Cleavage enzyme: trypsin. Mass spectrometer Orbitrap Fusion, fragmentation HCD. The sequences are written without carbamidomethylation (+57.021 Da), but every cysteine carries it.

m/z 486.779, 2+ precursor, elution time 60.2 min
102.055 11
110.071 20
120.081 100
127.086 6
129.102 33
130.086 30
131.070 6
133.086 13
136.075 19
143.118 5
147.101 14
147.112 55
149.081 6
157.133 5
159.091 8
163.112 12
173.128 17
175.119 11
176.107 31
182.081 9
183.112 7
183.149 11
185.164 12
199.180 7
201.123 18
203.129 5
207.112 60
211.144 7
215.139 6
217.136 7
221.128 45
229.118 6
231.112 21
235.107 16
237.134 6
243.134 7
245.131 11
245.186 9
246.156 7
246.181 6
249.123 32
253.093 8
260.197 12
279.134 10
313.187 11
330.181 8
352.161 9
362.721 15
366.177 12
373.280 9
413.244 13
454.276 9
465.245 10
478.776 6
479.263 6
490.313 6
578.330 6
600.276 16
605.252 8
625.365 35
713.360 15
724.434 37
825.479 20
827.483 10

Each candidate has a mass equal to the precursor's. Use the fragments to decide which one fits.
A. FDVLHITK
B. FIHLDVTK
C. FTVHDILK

C; FTVHDILK. Matching the b and y ions to the spectrum gives 3 for A, 3 for B and 12 for C.

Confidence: confident, 99%
Annotated peaks:
* 110.07 = Imm-H
* 120.08 = Imm-F
* 129.10 = y1-H2O
* 130.09 = y1-NH3
* 147.11 = y1
* 173.13 = internal-TV-CO
* 183.11 = internal-TV-H2O
* 201.12 = internal-TV
* 221.13 = a2
* 229.12 = internal-DI
* 231.11 = b2-H2O
* 237.13 = internal-VH
* 249.12 = b2
* 253.09 = internal-HD
* 260.20 = y2
* 313.19 = y5++
* 330.18 = b3-H2O
* 352.16 = internal-VHD
* 362.72 = y6++
* 366.18 = internal-HDI
* 373.28 = y3
* 413.24 = y7++
* 465.25 = internal-VHDI
* 479.26 = internal-HDIL
* 600.28 = b5
* 625.37 = y5
* 713.36 = b6
* 724.43 = y6
* 825.48 = y7